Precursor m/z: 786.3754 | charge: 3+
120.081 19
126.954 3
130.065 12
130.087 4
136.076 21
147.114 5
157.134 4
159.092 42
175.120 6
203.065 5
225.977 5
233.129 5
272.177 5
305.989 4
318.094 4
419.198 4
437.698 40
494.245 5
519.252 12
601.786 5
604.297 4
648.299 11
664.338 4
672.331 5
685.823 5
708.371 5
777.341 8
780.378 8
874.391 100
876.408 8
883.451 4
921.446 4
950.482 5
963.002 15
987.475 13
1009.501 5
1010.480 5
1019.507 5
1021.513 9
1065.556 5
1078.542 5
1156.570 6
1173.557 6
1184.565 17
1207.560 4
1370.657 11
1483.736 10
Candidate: YPPLHNDISFWLPEESEAGR [0.90]
Formula: C108H153N27O33 | Calculated mass: 2356.1124 Da | Error: -3.4 ppm | Order not fixed by the main ion series: Y1-D7, S9-F10, S16-G19
Matched peaks: imm F (120.081), imm Y (136.076), imm W (159.092), y1 (175.120), a2 (233.129), b7^2+ (419.198), y8^2+ (437.698), y9^2+ (494.245), y5 (519.252), y6 (648.299), b11^2+ (685.823), y7 (777.341), parent-H2O^3+ (780.378), y8 (874.391), b8 (950.482), y9 (987.475), b9-H2O (1019.507), y10 (1173.557), b10 (1184.565), b11 (1370.657), b12 (1483.736)

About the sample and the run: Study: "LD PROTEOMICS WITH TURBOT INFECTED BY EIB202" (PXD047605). The sample comes from Scophthalmus maximus. Digestion of the proteins employed trypsin. Fragmentation was carried out by HCD, with Q Exactive HF as the instrument.